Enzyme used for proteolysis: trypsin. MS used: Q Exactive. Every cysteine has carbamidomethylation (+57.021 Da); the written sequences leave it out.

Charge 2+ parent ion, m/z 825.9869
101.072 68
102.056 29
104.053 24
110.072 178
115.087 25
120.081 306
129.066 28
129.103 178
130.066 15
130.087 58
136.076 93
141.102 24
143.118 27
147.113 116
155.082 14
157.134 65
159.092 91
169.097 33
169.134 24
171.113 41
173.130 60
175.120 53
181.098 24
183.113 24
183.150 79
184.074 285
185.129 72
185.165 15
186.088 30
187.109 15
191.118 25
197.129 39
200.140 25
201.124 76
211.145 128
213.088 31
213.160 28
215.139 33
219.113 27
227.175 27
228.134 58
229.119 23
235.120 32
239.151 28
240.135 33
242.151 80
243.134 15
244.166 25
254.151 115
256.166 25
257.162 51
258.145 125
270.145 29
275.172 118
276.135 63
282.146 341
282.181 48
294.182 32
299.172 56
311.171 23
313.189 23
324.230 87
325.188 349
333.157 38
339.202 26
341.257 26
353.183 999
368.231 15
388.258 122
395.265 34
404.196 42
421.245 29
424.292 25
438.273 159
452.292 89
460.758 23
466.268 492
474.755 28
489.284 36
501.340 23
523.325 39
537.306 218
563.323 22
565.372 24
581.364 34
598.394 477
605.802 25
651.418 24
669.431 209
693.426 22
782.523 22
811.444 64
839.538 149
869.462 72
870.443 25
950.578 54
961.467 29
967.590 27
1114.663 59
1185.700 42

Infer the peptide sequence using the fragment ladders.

Taking the precursor at m/z 825.9869 with its charge of 2+, we get a neutral mass of 1649.959 Da.

y ions, from the C-terminus, starting at water plus a proton (19.018):
y1 147.113: +128.095 = K
y2 275.172: +128.059 = Q
y3 388.258: +113.086 = L/I
y4 501.340: +113.082 = L/I
y5 598.394: +97.054 = P
y6 669.431: +71.037 = A
y7 782.523: +113.092 = L/I
y8 839.538: +57.015 = G
y9 967.590: +128.052 = Q
y10 1114.663: +147.073 = F
y11 1185.700: +71.037 = A
The gap from the last y ion to the whole peptide (MH+) is 465.27, which corresponds to an unresolved gap

b series, read from the N-terminus, beginning at a proton (1.007):
b? 282.146: +281.139 = an unresolved gap
b? 353.183: +71.037 = A
b? 466.268: +113.085 = L/I
b? 537.306: +71.038 = A
b? 869.462: +332.156 = an unresolved gap

Sequence with mass gaps: [gap 281.139]ALAFQGLAPLLQK. Mass does not tell L from I, so L stands for either.

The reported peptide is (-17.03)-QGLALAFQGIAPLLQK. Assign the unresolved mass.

281.139 = (-17.03)-QGL (calculated 281.138)
Total: 1649.950 Da calculated, 1649.959 Da from the precursor.

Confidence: 0.99
Fragment matches: y1 = 147.11, y2 = 275.17, y3 = 388.26, y4 = 501.34, y5 = 598.39, y6 = 669.43, y7 = 782.52, y8 = 839.54, y9 = 967.59, y10 = 1114.66, y11 = 1185.70, b3 = 282.15, b4 = 353.18, b5 = 466.27, b6 = 537.31, b9 = 869.46, y1-H2O = 129.10, y1-NH3 = 130.09, y2-H2O = 257.16, y2-NH3 = 258.15, y5-NH3 = 581.36, y9-NH3 = 950.58, a3 = 254.15, a4 = 325.19, a5 = 438.27, internal AP-CO = 141.10, internal GL-CO = 143.12, internal LA-CO = 157.13, internal AP = 169.10, internal GL = 171.11, internal PL-CO = 183.15, internal LA = 185.13, internal QG = 186.09, internal AF-CO = 191.12, internal PL = 211.15, internal AF = 219.11, internal LL = 227.18, internal LQ = 242.15, internal ALA = 256.17, internal FQ = 276.14, internal IAP = 282.18, internal QGI = 299.17, internal PLL = 324.23, internal FQG = 333.16, internal GIAP = 339.20, internal IAPL = 395.27, internal AFQG = 404.20, immonium Q = 101.07, immonium F = 120.08